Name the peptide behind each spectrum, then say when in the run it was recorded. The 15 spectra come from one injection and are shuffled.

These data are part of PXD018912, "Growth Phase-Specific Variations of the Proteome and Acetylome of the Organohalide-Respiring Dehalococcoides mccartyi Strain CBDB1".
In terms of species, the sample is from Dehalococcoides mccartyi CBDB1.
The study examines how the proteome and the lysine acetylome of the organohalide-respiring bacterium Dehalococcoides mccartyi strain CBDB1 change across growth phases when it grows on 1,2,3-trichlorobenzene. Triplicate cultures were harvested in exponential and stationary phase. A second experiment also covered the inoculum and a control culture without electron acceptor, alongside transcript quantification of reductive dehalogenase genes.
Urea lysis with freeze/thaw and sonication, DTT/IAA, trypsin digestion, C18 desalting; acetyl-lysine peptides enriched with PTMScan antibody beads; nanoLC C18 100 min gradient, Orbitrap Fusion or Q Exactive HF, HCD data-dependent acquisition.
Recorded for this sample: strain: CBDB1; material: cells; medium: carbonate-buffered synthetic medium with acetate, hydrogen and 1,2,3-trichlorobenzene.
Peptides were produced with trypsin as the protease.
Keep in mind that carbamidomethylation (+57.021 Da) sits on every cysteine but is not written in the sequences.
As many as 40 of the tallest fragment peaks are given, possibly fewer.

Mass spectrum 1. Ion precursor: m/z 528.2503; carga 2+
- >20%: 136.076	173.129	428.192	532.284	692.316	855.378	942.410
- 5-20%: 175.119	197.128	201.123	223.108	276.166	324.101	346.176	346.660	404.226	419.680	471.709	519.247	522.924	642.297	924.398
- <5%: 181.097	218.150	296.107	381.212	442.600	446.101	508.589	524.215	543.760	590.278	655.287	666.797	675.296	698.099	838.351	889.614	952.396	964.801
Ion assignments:
175.119 y(1) +R
276.166 y(2) +T
404.226 y(3) +Q
532.284 y(4) +Q
692.316 y(5) +C
346.660 y(5)^2+
855.378 y(6) +Y
428.192 y(6)^2+
942.410 y(7) +S
471.709 y(7)^2+
201.123 b(2) +IS
524.215 b(4) +YC
838.351 y(6)-NH3
419.680 y(6)-NH3^2+
924.398 y(7)-H2O
346.176 b(3)-H2O
173.129 a(2)
519.247 prec-H2O^2+
296.107 internal-YC-CO
324.101 internal-YC
136.076 imm(Y)
ID: ISYCQQTR
Reliability: 0.99
Eluted at 19.6 min

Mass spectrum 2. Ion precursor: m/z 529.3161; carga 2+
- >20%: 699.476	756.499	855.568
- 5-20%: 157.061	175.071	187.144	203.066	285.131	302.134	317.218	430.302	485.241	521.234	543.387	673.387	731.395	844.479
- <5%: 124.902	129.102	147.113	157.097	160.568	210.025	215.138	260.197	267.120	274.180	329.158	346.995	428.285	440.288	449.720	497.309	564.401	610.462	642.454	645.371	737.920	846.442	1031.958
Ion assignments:
147.113 y(1) +K
260.197 y(2) +L
317.218 y(3) +G
430.302 y(4) +L
543.387 y(5) +I
642.454 y(6) +V
699.476 y(7) +G
756.499 y(8) +G
855.568 y(9) +V
428.285 y(9)^2+
203.066 b(2) +SD
302.134 b(3) +V
129.102 y(1)-H2O
175.071 a(2)
157.097 internal-VG
ID: SDVGGVILGLK
Reliability: 0.99
Eluted at 68.3 min

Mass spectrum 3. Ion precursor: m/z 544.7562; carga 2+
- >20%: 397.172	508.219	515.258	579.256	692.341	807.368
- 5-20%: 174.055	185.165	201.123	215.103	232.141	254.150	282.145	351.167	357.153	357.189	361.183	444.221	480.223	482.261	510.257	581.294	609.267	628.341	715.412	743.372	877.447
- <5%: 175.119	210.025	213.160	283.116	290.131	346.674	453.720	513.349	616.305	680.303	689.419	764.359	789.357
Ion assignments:
175.119 y(1) +R
232.141 y(2) +G
361.183 y(3) +E
508.219 y(4) +M(+15.99)
579.256 y(5) +A
290.131 y(5)^2+
692.341 y(6) +L
346.674 y(6)^2+
807.368 y(7) +D
453.720 y(8)^2+ +V
282.145 b(3) +(-17.03)-QAV
397.172 b(4) +D
510.257 b(5) +L
581.294 b(6) +A
444.221 y(4)-CH4SO
515.258 y(5)-CH4SO
628.341 y(6)-CH4SO
743.372 y(7)-CH4SO
789.357 y(7)-H2O
254.150 a(3)
482.261 a(5)
215.103 internal-VD
ID: (-17.03)-QAVDLAM(+15.99)EGR
Reliability: 0.99
Eluted at 50.5 min

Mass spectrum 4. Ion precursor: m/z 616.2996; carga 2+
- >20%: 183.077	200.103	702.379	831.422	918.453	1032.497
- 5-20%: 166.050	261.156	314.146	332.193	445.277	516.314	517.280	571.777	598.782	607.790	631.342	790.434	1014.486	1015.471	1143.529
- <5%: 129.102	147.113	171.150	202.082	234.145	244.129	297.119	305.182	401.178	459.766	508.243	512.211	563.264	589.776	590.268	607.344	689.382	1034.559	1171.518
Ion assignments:
147.113 y(1) +K
261.156 y(2) +N
332.193 y(3) +A
445.277 y(4) +L
516.314 y(5) +A
631.342 y(6) +D
702.379 y(7) +A
831.422 y(8) +E
918.453 y(9) +S
1032.497 y(10) +N
200.103 b(2) +AQ
314.146 b(3) +N
401.178 b(4) +S
129.102 y(1)-H2O
244.129 y(2)-NH3
1014.486 y(10)-H2O
1015.471 y(10)-NH3
508.243 y(10)-NH3^2+
1143.529 y(11)-NH3
571.777 y(11)-H2O^2+
183.077 b(2)-NH3
297.119 b(3)-NH3
512.211 b(5)-H2O
607.790 prec-NH3^2+
202.082 internal-NS
ID: AQNSEADALANK
Reliability: 0.99
Eluted at 21.5 min

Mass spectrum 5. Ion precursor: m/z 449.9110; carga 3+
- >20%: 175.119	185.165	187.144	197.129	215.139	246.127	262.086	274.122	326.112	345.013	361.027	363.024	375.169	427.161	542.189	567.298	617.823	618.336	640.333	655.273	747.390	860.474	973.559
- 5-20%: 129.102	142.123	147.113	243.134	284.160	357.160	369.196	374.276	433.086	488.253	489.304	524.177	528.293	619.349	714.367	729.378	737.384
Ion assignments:
147.113 y(1) +K
374.276 y(3) +KV
489.304 y(4) +D
747.390 y(6) +EE
860.474 y(7) +I
973.559 y(8) +I
567.298 y(9)^2+ +C
617.823 y(10)^2+ +T
215.139 b(2) +IT
375.169 b(3) +C
488.253 b(4) +I
129.102 y(1)-H2O
729.378 y(6)-H2O
197.129 b(2)-H2O
357.160 b(3)-H2O
187.144 a(2)
243.134 internal-IE
246.127 internal-CI-CO
262.086 internal-TC
274.122 internal-CI
ID: ITCIIEEDKVK
Reliability: 0.99
Eluted at 38.1 min

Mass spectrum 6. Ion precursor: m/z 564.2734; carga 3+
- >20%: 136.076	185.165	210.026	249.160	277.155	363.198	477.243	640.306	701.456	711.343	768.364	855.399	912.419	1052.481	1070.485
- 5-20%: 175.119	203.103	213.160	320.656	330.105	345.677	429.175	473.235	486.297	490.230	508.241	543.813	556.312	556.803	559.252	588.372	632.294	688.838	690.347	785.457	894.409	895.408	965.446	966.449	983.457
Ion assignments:
175.119 y(1) +R
363.198 y(3) +ST
477.243 y(4) +N
640.306 y(5) +Y
320.656 y(5)^2+
711.343 y(6) +A
768.364 y(7) +G
855.399 y(8) +S
912.419 y(9) +G
983.457 y(10) +A
1070.485 y(11) +S
277.155 b(2) +IY
508.241 b(5) +SGS
894.409 y(9)-H2O
965.446 y(10)-H2O
1052.481 y(11)-H2O
490.230 b(5)-H2O
690.347 b(7)-H2O
249.160 a(2)
136.076 imm(Y)
895.408 y(9)-H2O isotope
966.449 y(10)-H2O isotope
ID: IYSGSISAGSGAYNSTR
Reliability: 0.99
Eluted at 41.9 min

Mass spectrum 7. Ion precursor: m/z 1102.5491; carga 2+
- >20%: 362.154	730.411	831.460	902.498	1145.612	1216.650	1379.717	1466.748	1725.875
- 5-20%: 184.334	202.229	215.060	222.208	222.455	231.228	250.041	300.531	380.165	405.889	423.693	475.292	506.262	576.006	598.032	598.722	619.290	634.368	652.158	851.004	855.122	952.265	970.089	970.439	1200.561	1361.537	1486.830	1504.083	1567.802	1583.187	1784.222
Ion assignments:
475.292 y(5)
730.411 y(8) +PGT
831.460 y(9) +T
902.498 y(10) +A
1145.612 y(13) +GSV
1216.650 y(14) +A
1379.717 y(15) +Y
1466.748 y(16) +S
1567.802 y(17) +T
1725.875 y(19) +GT
380.165 b(3) +FTM
362.154 b(3)-H2O
619.290 b(6)-H2O
970.439 b(9)-H2O
ID: FTMVGTTSYAGSVATPGTAVGTK
Reliability: 0.99
Eluted at 68.1 min

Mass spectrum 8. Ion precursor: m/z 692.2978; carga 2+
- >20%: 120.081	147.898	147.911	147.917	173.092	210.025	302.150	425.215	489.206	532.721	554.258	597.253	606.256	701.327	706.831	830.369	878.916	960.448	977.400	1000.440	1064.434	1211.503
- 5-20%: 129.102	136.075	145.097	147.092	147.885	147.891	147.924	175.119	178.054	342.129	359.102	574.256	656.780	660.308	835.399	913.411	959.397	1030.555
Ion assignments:
175.119 y(1) +R
425.215 y(3) +SY
554.258 y(4) +E
701.327 y(5) +F
830.369 y(6) +E
977.400 y(7) +M(+15.99)
489.206 y(7)^2+
1064.434 y(8) +S
532.721 y(8)^2+
1211.503 y(9) +F
606.256 y(9)^2+
656.780 y(10)^2+ +T
173.092 b(2) +AT
913.411 y(7)-CH4SO
1000.440 y(8)-CH4SO
574.256 y(9)-CH4SO^2+
597.253 y(9)-H2O^2+
302.150 b(3)-H2O
145.097 a(2)
120.081 imm(F)
136.075 imm(Y)
ID: ATFSM(+15.99)EFESYR
Reliability: 0.99
Eluted at 58.4 min

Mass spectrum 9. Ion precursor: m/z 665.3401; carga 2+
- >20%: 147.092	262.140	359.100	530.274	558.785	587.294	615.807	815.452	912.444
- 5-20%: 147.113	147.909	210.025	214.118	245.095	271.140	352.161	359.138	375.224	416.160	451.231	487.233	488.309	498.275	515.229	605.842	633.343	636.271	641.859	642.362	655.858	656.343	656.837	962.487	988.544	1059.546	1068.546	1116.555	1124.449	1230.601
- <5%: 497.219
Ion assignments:
147.113 y(1) +K
262.140 y(2) +D
375.224 y(3) +L
488.309 y(4) +L
815.452 y(7) +PTE
962.487 y(8) +M(+15.99)
1059.546 y(9) +P
530.274 y(9)^2+
1116.555 y(10) +G
558.785 y(10)^2+
587.294 y(11)^2+ +G
1230.601 y(12) +G
615.807 y(12)^2+
214.118 b(3) +VGG
271.140 b(4) +G
515.229 b(6) +PM(+15.99)
1068.546 b(11)
498.275 y(9)-CH4SO^2+
451.231 b(6)-CH4SO
497.219 b(6)-H2O
487.233 a(6)
633.343 prec-CH4SO^2+
245.095 internal-PM(+15.99)
359.138 internal-GGPM(+15.99)
ID: VGGGPM(+15.99)PTELLDK
Reliability: 0.99
Eluted at 54.4 min

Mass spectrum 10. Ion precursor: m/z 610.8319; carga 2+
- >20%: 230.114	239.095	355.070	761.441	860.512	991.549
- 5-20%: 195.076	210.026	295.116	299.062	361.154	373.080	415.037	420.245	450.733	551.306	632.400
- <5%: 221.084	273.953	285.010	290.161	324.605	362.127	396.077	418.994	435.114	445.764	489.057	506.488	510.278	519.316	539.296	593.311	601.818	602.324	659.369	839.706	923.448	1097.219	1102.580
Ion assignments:
420.245 y(4)
519.316 y(5) +V
632.400 y(6) +L
761.441 y(7) +E
860.512 y(8) +V
991.549 y(9) +M
230.114 b(2) +TQ
361.154 b(3) +M
1102.580 y(10)-NH3
551.306 y(10)-H2O^2+
602.324 prec-NH3^2+
ID: TQMVELVTTAK
Reliability: 0.99
Eluted at 51.7 min

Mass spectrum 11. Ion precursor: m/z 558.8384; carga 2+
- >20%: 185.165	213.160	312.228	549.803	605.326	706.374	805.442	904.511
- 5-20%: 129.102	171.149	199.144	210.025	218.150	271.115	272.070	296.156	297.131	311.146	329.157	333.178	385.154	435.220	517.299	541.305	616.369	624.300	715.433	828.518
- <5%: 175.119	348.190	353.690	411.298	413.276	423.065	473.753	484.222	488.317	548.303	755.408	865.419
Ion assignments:
348.190 y(4)
435.220 y(5) +S
548.303 y(6) +L
605.326 y(7) +G
706.374 y(8) +T
353.690 y(8)^2+
805.442 y(9) +V
904.511 y(10) +V
213.160 b(2) +LV
312.228 b(3) +V
411.298 b(4) +V
129.102 y(1)-H2O
185.165 a(2)
171.149 internal-VV-CO
199.144 internal-VV
ID: LVVVTGLSGSGK
Reliability: 0.90
Eluted at 49.1 min

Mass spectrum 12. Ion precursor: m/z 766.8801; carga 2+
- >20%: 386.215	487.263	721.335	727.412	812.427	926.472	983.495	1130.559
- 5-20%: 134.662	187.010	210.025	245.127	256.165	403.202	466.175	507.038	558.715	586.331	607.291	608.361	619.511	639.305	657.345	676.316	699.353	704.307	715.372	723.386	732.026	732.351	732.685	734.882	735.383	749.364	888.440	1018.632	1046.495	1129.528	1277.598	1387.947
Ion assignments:
386.215 y(4)
487.263 y(5) +T
586.331 y(6) +V
715.372 y(7) +E
812.427 y(8) +P
926.472 y(9) +N
983.495 y(10) +G
1130.559 y(11) +F
1277.598 y(12) +M(+15.99)
639.305 y(12)^2+
256.165 b(3) +VGV
403.202 b(4) +M(+15.99)
607.291 b(6) +FG
721.335 b(7) +N
1046.495 b(10) +PEV
704.307 b(7)-NH3
1129.528 b(11)-H2O
734.882 prec-CH4SO^2+
466.175 internal-M(+15.99)FGN
735.383 prec-CH4SO^2+ isotope
ID: VGVM(+15.99)FGNPEVTPGGR
Reliability: 0.99
Eluted at 55.6 min

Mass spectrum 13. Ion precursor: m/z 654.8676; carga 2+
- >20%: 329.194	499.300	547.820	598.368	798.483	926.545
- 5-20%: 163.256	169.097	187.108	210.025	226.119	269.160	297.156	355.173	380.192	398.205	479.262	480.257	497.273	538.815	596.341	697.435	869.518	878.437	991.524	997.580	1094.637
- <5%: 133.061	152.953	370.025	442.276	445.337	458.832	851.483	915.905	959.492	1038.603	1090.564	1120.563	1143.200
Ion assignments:
329.194 y(3) +PGR
442.276 y(4) +I
499.300 y(5) +G
598.368 y(6) +V
697.435 y(7) +V
798.483 y(8) +T
869.518 y(9) +A
926.545 y(10) +G
997.580 y(11) +A
1094.637 y(12) +P
547.820 y(12)^2+
538.815 y(12)-H2O^2+
187.108 a(2)
169.097 internal-PA
226.119 internal-PAG
297.156 internal-PAGA
398.205 internal-PAGAT
497.273 internal-PAGATV
ID: DVPAGATVVGIPGR
Reliability: 0.99
Eluted at 59.6 min

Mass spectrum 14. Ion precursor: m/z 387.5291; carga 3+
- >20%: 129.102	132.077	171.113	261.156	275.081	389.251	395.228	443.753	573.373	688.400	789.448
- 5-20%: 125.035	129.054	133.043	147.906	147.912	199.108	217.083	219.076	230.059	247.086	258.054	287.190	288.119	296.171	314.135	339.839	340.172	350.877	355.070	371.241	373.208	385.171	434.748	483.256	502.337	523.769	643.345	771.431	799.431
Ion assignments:
261.156 y(3) +GGK
389.251 y(4) +K
502.337 y(5) +I
573.373 y(6) +A
287.190 y(6)^2+
688.400 y(7) +D
789.448 y(8) +T
395.228 y(8)^2+
443.753 y(9)^2+ +P
296.171 y(9)^3+
523.769 y(10)^2+ +C
275.081 b(2) +NC
129.102 y(1)-H2O
371.241 y(4)-H2O
771.431 y(8)-H2O
434.748 y(9)-H2O^2+
258.054 b(2)-NH3
247.086 a(2)
171.113 internal-PT-CO
199.108 internal-PT
217.083 internal-TD
288.119 internal-TDA
314.135 internal-PTD
385.171 internal-PTDA
133.043 imm(C(cam))
ID: NCPTDAIKGGK
Reliability: 0.99
Eluted at 18.9 min

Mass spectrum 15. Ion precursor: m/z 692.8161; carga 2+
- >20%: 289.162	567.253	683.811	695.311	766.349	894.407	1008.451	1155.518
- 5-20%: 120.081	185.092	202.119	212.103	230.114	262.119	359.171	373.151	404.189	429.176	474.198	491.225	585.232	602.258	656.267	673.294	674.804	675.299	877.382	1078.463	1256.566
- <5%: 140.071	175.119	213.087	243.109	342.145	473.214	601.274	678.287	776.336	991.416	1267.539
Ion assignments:
175.119 y(1) +R
289.162 y(2) +N
404.189 y(3) +D
567.253 y(4) +Y
695.311 y(5) +Q
766.349 y(6) +A
894.407 y(7) +Q
1008.451 y(8) +N
1155.518 y(9) +F
1256.566 y(10) +T
230.114 b(2) +QT
491.225 b(4) +FN
678.287 y(5)-NH3
877.382 y(7)-NH3
991.416 y(8)-NH3
212.103 b(2)-H2O
213.087 b(2)-NH3
359.171 b(3)-H2O
473.214 b(4)-H2O
474.198 b(4)-NH3
601.274 b(5)-H2O
602.258 b(5)-NH3
673.294 b(6)-NH3
1078.463 b(9)-H2O
202.119 a(2)
683.811 prec-H2O^2+
243.109 internal-NQ
262.119 internal-FN
120.081 imm(F)
ID: QTFNQAQYDNR
Reliability: 0.99
Eluted at 27.9 min